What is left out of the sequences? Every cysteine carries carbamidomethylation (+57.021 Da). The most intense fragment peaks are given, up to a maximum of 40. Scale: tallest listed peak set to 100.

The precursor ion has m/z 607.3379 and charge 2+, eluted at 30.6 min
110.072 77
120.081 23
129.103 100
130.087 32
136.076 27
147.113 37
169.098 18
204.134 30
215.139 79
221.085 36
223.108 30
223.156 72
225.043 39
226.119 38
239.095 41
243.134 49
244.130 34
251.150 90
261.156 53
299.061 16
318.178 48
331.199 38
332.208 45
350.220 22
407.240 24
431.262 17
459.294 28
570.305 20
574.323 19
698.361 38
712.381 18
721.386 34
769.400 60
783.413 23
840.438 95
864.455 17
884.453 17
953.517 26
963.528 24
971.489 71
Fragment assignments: no assignments
Call: unassigned

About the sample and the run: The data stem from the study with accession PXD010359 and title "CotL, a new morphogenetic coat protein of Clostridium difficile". The sample under study is from Clostridioides difficile 630. Recorded for this sample: strain: 630; material: spores; extract: total spore proteins, urea 8 M. Digested with trypsin. Recorded with HCD fragmentation (instrument: Q Exactive HF).